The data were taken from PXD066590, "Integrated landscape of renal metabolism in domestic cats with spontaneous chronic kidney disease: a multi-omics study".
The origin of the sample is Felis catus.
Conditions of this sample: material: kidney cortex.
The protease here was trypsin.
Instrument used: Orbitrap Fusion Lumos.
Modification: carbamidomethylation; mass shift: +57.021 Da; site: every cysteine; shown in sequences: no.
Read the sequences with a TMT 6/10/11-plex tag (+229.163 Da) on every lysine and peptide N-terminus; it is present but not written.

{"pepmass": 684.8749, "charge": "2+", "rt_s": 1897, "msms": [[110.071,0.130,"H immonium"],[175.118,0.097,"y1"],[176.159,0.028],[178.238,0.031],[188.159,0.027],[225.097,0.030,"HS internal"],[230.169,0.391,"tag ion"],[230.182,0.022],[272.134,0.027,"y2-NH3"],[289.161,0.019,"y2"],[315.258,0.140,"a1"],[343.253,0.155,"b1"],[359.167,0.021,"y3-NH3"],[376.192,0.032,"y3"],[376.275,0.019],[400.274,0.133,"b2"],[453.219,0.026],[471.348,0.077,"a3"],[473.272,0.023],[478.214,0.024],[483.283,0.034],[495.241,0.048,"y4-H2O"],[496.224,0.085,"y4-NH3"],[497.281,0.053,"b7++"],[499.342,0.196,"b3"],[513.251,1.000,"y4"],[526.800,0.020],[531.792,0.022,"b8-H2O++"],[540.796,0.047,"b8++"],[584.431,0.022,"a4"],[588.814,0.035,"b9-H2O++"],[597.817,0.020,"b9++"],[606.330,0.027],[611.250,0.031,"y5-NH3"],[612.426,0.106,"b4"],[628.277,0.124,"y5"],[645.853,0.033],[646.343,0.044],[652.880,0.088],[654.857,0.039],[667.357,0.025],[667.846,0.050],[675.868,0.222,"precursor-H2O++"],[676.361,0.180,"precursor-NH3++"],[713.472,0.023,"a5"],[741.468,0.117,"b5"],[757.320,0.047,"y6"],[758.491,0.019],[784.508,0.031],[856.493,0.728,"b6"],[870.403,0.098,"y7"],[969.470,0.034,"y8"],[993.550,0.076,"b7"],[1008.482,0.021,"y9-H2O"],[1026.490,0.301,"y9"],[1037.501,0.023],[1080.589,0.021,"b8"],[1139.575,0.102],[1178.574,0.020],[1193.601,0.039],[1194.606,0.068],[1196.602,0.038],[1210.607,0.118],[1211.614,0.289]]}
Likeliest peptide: LGVIEDHSNR (0.99)
Mods: only the fixed ones | Chemical formula: C55[13C]4H98N17[15N]O19 | Share of listed intensity explained: 79% | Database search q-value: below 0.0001 | Source protein: Histidine kinase/HSP90-like ATPase domain-containing protein (HSP90B1, A0ABI7Y6C6) | Organism: Felis catus